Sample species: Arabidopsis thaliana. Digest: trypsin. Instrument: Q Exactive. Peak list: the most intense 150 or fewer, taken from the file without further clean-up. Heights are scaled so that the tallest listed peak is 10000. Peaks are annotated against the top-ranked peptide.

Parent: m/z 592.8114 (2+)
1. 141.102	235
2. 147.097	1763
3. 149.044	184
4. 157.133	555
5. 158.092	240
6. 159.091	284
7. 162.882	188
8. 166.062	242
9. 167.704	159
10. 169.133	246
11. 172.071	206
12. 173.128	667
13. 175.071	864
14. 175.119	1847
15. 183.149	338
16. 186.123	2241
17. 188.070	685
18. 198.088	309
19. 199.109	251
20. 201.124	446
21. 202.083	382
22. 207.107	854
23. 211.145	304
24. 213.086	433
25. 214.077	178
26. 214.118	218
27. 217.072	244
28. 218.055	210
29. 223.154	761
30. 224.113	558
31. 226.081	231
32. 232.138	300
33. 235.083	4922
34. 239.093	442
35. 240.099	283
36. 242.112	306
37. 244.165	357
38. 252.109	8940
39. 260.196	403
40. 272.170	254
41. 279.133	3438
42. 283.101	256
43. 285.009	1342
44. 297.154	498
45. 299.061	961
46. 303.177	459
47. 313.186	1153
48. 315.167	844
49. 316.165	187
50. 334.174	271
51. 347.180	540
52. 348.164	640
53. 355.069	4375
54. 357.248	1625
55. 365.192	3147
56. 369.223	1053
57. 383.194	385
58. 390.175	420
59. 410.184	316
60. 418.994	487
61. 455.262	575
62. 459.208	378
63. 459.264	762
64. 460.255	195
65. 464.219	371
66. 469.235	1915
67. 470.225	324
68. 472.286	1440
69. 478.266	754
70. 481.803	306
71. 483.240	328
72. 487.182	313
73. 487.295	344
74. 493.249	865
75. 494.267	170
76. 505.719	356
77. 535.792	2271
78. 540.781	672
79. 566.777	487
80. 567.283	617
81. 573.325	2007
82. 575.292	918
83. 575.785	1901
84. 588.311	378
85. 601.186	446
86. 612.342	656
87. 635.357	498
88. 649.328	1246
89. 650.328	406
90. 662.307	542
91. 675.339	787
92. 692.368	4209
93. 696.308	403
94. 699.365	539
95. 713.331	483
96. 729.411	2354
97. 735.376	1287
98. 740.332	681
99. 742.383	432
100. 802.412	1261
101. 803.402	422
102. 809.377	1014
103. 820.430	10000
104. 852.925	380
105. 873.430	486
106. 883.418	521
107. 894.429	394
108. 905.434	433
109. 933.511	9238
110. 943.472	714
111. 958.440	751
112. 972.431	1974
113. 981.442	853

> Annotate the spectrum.
mz,ion
175.119,y1
472.286,y4
635.357,y5
692.368,y6
820.430,y7
933.511,y8
535.792,y9++
252.109,b2
365.192,b3
493.249,b4
713.331,b6
158.092,y1-NH3
455.262,y4-NH3
675.339,y6-NH3
802.412,y7-H2O
803.402,y7-NH3
235.083,b2-NH3
347.180,b3-H2O
348.164,b3-NH3
696.308,b6-NH3
224.113,a2
173.128,SI-CO internal
201.124,SI internal

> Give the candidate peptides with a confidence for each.
NHIQGYPSIR
Chance of being right: 99%

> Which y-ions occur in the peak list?
y1, y4, y5, y6, y7, y8 and y9.